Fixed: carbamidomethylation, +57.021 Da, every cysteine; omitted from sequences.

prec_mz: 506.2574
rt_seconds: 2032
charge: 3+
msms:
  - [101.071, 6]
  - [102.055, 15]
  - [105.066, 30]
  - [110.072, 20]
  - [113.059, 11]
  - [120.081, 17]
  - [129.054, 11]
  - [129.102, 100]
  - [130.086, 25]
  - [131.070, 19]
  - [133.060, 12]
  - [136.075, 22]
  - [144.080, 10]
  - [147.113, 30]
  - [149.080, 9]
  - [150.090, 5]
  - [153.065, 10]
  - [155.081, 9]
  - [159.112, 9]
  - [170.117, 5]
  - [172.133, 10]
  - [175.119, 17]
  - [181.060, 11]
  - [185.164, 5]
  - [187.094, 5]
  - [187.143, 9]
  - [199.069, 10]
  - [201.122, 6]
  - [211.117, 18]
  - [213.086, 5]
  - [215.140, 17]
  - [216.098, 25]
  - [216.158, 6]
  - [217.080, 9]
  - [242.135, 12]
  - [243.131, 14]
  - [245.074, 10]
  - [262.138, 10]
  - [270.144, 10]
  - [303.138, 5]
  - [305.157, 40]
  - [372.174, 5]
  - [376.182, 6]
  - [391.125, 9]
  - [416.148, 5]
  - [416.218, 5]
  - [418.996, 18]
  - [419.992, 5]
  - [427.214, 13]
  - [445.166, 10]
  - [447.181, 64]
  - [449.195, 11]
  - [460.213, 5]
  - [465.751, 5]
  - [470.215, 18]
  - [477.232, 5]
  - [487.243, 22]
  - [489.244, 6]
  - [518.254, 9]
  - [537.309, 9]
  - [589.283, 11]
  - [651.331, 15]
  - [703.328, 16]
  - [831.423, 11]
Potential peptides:
- SQELEVKNAAANDK, probability 99%
Mods: none | Elemental formula: C62H105N19O25 | Calculated monoisotopic mass: 1515.7529 Da | Mass error: -1.7 ppm | Intensity explained: 33% | Measured neutral mass: 1515.750 Da
Assignments: y1 +K = 147.113 | y2 +D = 262.138 | y3 +N = 376.182 | y5 +AA = 518.254 | y6 +A = 589.283 | y7 +N = 703.328 | y8 +K = 831.423 | y8++ = 416.218 | y9++ +V = 465.751 | y12++ +ELE = 651.331 | b2 +SQ = 216.098 | y1-H2O = 129.102 | y1-NH3 = 130.086 | b2-NH3 = 199.069 | Q immonium = 101.071 | E immonium = 102.055

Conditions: The sample derives from Homo sapiens. Conditions of this sample: strain: RKO; material: cells; extract: streptavidin-enriched probe-labelled cysteine peptides. Digestion protease: trypsin. Fragmentation method: HCD.